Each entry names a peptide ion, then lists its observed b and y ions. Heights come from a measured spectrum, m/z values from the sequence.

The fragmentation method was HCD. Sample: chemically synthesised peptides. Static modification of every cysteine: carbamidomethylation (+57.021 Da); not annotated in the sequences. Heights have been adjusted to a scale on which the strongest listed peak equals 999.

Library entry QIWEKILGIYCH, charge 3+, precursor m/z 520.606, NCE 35
156.077 / 999 y1 | 649.276 / 601 y5 | 479.171 / 595 y3 | 316.107 / 539 y2
762.360 / 341 y6 | 875.444 / 112 y7 | 592.255 / 100 y4 | 242.150 / 90 b2
502.273 / 60 y8 2+ | 1003.539 / 47 y8 | 659.834 / 30 y10 2+ | 428.229 / 19 b3
1132.582 / 19 y9 | 798.451 / 18 b6 | 240.089 / 16 y3 2+ | 566.795 / 8 y9 2+

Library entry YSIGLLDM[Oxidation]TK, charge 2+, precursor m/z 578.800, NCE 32
793.412 / 999 y7 | 251.103 / 316 b2 | 623.307 / 294 y5 | 906.496 / 214 y8
993.529 / 197 y9 | 510.223 / 182 y4 | 736.391 / 138 y6 | 395.196 / 105 y3
147.113 / 95 y1 | 453.752 / 45 y8 2+ | 421.208 / 39 b4 | 248.160 / 22 y2
368.699 / 13 y6 2+

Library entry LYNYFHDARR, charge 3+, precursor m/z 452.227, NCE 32
539.763 / 999 y8 2+ | 621.294 / 751 y9 2+ | 175.119 / 307 y1 | 482.741 / 280 y7 2+
401.209 / 188 y6 2+ | 402.257 / 145 y3 | 201.632 / 128 y3 2+ | 327.675 / 108 y5 2+
277.155 / 67 b2 | 517.284 / 52 y4 | 654.343 / 38 y5 | 391.198 / 19 b3
801.411 / 18 y6 | 259.146 / 14 y4 2+ | 331.220 / 7 y2 | 590.780 / 4 b9 2+
964.475 / 3 y7 | 554.261 / 3 b4

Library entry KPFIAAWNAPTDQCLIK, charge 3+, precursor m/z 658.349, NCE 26
974.498 / 999 y8 | 487.752 / 795 y8 2+ | 628.382 / 270 b6 | 999.541 / 249 b9
928.504 / 248 b8 | 464.756 / 210 b8 2+ | 877.445 / 190 y7 | 814.461 / 187 b7
500.274 / 141 b9 2+ | 147.113 / 108 y1 | 776.397 / 106 y6 | 1045.535 / 93 y9
523.271 / 90 y9 2+ | 557.345 / 66 b5 | 661.370 / 63 y5 | 800.911 / 56 y14 2+
486.307 / 46 b4 | 260.197 / 45 y2 | 533.312 / 42 y4 | 407.734 / 35 b7 2+
226.155 / 34 b2 | 1159.578 / 24 y10 | 580.292 / 21 y10 2+ | 373.223 / 14 b3
548.801 / 10 b10 2+ | 187.144 / 10 y3 2+ | 439.226 / 8 y7 2+ | 656.838 / 7 b12 2+
314.694 / 7 b6 2+

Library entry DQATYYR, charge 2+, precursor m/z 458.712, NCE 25
673.330 / 999 y5 | 244.093 / 510 b2 | 602.293 / 435 y4 | 501.246 / 196 y3
315.130 / 90 b3 | 338.182 / 90 y2 | 175.119 / 47 y1 | 416.178 / 16 b4
301.650 / 10 y4 2+ | 337.169 / 8 y5 2+ | 801.389 / 2 y6

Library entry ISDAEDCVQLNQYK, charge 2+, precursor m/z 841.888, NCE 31
552.278 / 999 y4 | 793.420 / 756 y6 | 1167.546 / 724 y9 | 665.362 / 633 y5
1296.589 / 624 y10 | 316.150 / 538 b3 | 1052.519 / 445 y8 | 310.176 / 409 y2
892.489 / 362 y7 | 201.123 / 362 b2 | 147.113 / 354 y1 | 1482.653 / 268 y12
438.235 / 209 y3 | 387.187 / 207 b4 | 1367.626 / 184 y11 | 1569.685 / 168 y13
631.257 / 89 b6 | 516.230 / 80 b5

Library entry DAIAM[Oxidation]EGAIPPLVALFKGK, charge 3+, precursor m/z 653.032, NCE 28
535.342 / 999 y10 2+ | 1069.677 / 497 y10 | 829.471 / 292 y16 2+ | 300.155 / 192 b3
720.435 / 181 y14 2+ | 655.913 / 135 y13 2+ | 371.193 / 125 b4 | 888.413 / 118 b9
187.071 / 107 b2 | 775.329 / 92 b8 | 972.624 / 89 y9 | 518.228 / 88 b5
147.113 / 77 y1 | 663.419 / 68 y6 | 204.134 / 60 y2 | 592.382 / 58 y5
591.884 / 57 y11 2+

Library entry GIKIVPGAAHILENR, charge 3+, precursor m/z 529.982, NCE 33
539.294 / 999 y10 2+ | 588.828 / 235 y11 2+ | 531.289 / 221 y4 | 644.373 / 171 y5
1077.580 / 128 y10 | 412.292 / 103 b4 | 391.219 / 93 y6 2+ | 289.162 / 89 y2
781.432 / 85 y6 | 645.370 / 73 y12 2+ | 490.767 / 63 y9 2+ | 709.417 / 44 y13 2+
511.360 / 40 b5 | 807.509 / 40 b9 | 472.787 / 40 b10 2+ | 418.204 / 38 y3
980.527 / 36 y9 | 299.208 / 30 b3 | 852.469 / 30 y7 | 426.738 / 26 y7 2+
462.257 / 23 y8 2+ | 171.113 / 21 b2 | 175.119 / 21 y1 | 736.472 / 12 b8
923.506 / 11 y8 | 665.434 / 9 b7 | 1176.648 / 7 y11 | 944.568 / 3 b10
368.739 / 3 b8 2+ | 1289.732 / 2 y12 | 707.414 / 1 b14 2+ | 1057.652 / 1 b11

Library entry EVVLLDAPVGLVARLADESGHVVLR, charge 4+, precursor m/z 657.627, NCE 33
630.030 / 999 y18 3+ | 229.118 / 580 b2 | 944.542 / 440 y18 2+ | 846.481 / 372 y16 2+
328.187 / 322 b3 | 653.709 / 307 y19 3+ | 692.052 / 227 y20 3+ | 1037.574 / 209 y20 2+
896.495 / 189 y8 | 896.015 / 162 y17 2+ | 729.746 / 159 y21 3+ | 761.428 / 145 y14 2+
441.271 / 138 b4 | 980.060 / 115 y19 2+ | 817.970 / 82 y15 2+ | 767.441 / 82 y22 3+
767.452 / 82 y7 | 711.894 / 67 y13 2+ | 818.464 / 65 b24 3+ | 175.119 / 60 y1
448.751 / 58 y8 2+ | 1094.116 / 56 y21 2+ | 384.230 / 43 y7 2+ | 486.340 / 37 y4
312.203 / 34 y5 2+ | 387.271 / 34 y3 | 399.219 / 31 y11 3+ | 554.355 / 30 b5
676.376 / 27 y12 2+ | 1011.522 / 24 y9 | 597.679 / 24 y17 3+ | 564.657 / 22 y16 3+
623.399 / 18 y5 | 680.420 / 18 y6 | 288.203 / 17 y2 | 506.265 / 16 y9 2+
340.714 / 15 y6 2+ | 598.325 / 12 y11 2+

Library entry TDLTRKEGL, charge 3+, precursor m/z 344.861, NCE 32
703.410 / 999 y6 | 408.751 / 467 y7 2+ | 352.208 / 433 y6 2+ | 132.102 / 388 y1
466.264 / 321 y8 2+ | 189.123 / 241 y2 | 602.362 / 190 y5 | 715.410 / 105 b6
446.261 / 104 y4 | 217.082 / 78 b2 | 358.208 / 50 b6 2+ | 301.685 / 31 y5 2+
318.166 / 29 y3

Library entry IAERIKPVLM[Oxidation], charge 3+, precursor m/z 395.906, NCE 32
536.813 / 999 y9 2+ | 166.053 / 839 y1 | 279.137 / 508 y2 | 907.572 / 365 b8
711.451 / 338 b6 | 454.290 / 306 b8 2+ | 470.272 / 160 b4 | 475.258 / 146 y4
501.294 / 100 y8 2+ | 185.128 / 73 b2 | 356.229 / 47 b6 2+ | 436.773 / 46 y7 2+
583.356 / 42 b5 | 603.353 / 30 y5 | 716.438 / 19 y6

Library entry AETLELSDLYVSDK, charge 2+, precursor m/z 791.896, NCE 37
201.087 / 999 b2 | 349.172 / 867 y3 | 302.135 / 669 b3 | 448.240 / 585 y4
611.304 / 368 y5 | 926.447 / 323 y8 | 1039.531 / 233 y9 | 262.140 / 220 y2
724.388 / 215 y6 | 147.113 / 203 y1 | 1168.573 / 188 y10 | 839.415 / 116 y7
415.219 / 102 b4 | 544.261 / 49 b5 | 1281.657 / 45 y11 | 657.345 / 23 b6
1382.705 / 19 y12 | 859.404 / 6 b8 | 520.269 / 6 y9 2+

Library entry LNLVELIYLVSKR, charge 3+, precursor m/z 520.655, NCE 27
666.916 / 999 y11 2+ | 560.840 / 742 y9 2+ | 610.374 / 565 y10 2+ | 723.938 / 530 y12 2+
228.134 / 447 b2 | 765.462 / 132 y6 | 341.218 / 103 b3 | 496.319 / 85 y8 2+
489.314 / 71 y4 | 602.398 / 71 y5 | 878.546 / 58 y7 | 390.246 / 56 y3
383.235 / 45 y6 2+ | 439.777 / 40 y7 2+ | 440.287 / 36 b4 | 1120.672 / 28 y9
682.413 / 27 b6 | 991.630 / 21 y8 | 175.119 / 20 y1 | 569.329 / 14 b5
301.703 / 7 y5 2+ | 303.214 / 7 y2

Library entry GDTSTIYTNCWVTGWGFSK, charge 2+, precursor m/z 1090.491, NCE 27
1605.715 / 999 y13 | 1442.652 / 640 y12 | 782.383 / 626 y7 | 438.235 / 479 y4
681.336 / 457 y6 | 1341.604 / 445 y11 | 1227.562 / 271 y10 | 881.452 / 240 y8
1067.531 / 199 y9 | 1718.800 / 179 y14 | 624.314 / 178 y5 | 234.145 / 137 y2
381.213 / 76 y3 | 575.267 / 75 b6 | 462.183 / 75 b5 | 1061.981 / 62 y18 2+
274.103 / 45 b3 | 147.113 / 44 y1